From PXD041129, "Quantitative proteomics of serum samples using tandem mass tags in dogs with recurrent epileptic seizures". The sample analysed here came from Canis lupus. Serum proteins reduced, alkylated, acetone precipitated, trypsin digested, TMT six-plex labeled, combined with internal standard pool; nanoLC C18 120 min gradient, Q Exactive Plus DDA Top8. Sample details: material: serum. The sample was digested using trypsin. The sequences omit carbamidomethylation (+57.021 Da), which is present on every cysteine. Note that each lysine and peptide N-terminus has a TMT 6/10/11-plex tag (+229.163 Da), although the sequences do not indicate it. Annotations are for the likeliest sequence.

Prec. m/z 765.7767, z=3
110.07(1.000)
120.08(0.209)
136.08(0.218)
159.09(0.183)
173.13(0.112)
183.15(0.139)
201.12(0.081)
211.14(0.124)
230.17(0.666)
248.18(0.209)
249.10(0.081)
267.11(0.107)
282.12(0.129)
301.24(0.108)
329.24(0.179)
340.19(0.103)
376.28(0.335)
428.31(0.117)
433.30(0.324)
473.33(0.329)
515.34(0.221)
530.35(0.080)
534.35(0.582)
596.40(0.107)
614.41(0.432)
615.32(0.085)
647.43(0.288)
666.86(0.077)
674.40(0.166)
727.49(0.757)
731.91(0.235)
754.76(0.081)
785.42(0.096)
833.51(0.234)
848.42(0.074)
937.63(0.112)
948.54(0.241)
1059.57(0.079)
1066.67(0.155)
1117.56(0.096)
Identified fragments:
376.28 y(1) +K
433.30 y(2) +G
534.35 y(3) +T
647.43 y(4) +L
833.51 y(5) +W
948.54 y(6) +D
615.32 y(8)(2+) +H[Oxidation]Q
329.24 b(1) +V
428.31 b(2) +V
515.34 b(3) +S
614.41 b(4) +V
727.49 b(5) +L
937.63 b(7) +PI
1066.67 b(8) +E
674.40 b(10)(2+) +H[Oxidation]Q
731.91 b(11)(2+) +D
1059.57 y(7)-NH3
596.40 b(4)-H2O
301.24 a(1)
183.15 internal-LP-CO
211.14 internal-LP
282.12 internal-H[Oxidation]Q
340.19 internal-PIE
110.07 immonium H
159.09 immonium W
230.17 intact tag
Proposed sequence: VVSVLPIEH[Oxidation]QDWLTGK (75%)